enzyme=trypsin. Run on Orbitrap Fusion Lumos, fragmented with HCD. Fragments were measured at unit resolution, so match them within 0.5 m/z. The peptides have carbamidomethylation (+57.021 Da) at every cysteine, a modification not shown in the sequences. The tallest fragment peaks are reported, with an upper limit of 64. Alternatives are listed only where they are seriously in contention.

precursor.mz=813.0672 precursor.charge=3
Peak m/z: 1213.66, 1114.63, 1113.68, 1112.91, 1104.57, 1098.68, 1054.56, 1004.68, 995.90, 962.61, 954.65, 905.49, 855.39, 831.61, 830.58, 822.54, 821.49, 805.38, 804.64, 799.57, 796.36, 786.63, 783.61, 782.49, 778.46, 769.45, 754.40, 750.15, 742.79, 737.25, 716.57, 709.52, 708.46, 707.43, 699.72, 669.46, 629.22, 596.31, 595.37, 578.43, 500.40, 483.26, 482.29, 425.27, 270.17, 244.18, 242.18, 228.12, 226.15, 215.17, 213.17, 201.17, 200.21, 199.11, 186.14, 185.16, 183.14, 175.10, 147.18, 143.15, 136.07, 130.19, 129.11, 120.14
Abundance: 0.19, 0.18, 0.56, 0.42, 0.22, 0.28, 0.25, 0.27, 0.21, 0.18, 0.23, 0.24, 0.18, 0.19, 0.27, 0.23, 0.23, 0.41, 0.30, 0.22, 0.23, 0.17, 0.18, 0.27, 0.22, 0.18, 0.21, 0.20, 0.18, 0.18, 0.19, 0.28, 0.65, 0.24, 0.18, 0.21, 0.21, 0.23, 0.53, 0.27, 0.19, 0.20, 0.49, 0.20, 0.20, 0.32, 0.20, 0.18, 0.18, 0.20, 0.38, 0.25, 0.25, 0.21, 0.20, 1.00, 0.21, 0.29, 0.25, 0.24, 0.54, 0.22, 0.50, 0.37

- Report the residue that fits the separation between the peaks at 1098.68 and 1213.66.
  The separation is 114.98, consistent with aspartate (D) at residue mass 115.03.

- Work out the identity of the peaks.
  175.10 y1 +R; 425.27 y3 +SY; 482.29 y4 +G; 595.37 y5 +L; 708.46 y6 +L; 821.49 y7 +L; 1098.68 y9 +NY; 1213.66 y10 +D; 805.38 y13^2 +HEE; 962.61 y16^2 +SEV; 1112.91 y19^2 +TEA; 213.17 b2 +VI; 185.16 a2; 136.07 imm Y; 483.26 y4 M+1; 596.31 y5 M+1; 709.52 y6 M+1

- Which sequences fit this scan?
  VITEASEVHEEDNYLLLGSYR
Match confidence: 0.99

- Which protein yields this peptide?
  Strictosidine synthase conserved region domain-containing protein (A0A913XBA5), residues 374 to 394.

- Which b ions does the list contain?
  b2.